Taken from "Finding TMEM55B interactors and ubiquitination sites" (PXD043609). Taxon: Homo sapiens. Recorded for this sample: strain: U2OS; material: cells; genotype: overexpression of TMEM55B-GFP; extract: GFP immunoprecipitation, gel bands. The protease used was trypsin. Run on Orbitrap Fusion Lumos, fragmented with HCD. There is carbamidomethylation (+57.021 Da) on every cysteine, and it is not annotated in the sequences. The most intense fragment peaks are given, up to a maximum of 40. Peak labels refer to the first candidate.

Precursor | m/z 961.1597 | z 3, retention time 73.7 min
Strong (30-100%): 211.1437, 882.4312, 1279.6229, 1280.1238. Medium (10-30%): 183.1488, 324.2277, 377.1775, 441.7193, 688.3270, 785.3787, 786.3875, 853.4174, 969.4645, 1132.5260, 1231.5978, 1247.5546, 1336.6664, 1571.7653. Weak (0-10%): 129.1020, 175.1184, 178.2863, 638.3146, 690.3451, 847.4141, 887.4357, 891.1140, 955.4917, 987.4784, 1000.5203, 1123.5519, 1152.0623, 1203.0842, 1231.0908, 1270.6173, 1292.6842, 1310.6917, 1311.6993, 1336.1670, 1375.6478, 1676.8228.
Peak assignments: y1 +R (175.12), y3 +SD (377.18), y6 +PVD (688.33), y7 +P (785.38), y8 +P (882.43), y8 2+ (441.72), y9 +S (969.46), y10 +Y (1132.53), y11 +D (1247.55), y12 +K (1375.65), y14 +PV (1571.77), y14 2+ (786.39), y16 2+ +TT (887.44), y20 2+ (1123.55), y21 2+ +G (1152.06), y23 2+ +GT (1231.09), y24 2+ +P (1279.62), y24 3+ (853.42), y25 2+ +L (1336.17), y25 3+ (891.11), b2 +LP (211.14), b3 +L (324.23), b13 (1310.69), b19 2+ (1000.52), y24-H2O 2+ (1270.62), b13-H2O (1292.68), a2 (183.15), PVKDYS internal (690.35), y23 2+ 13C (1231.60), y24 2+ 13C (1280.12), y25 2+ 13C (1336.67)
Suggested sequence: LPLPGTGPVEFTTPVKDYSPPPVDSDR
Probability correct: 99%
Chemical formula: C131H201N31O42 | Mass error: +0.9 ppm | Share of listed intensity explained: 91% | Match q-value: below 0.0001 | Measured neutral mass: 2880.457 Da | Residues the ladder does not order: L1-P2, G5-T6, P8-F11, P14-V15, P22-D24, S25-D26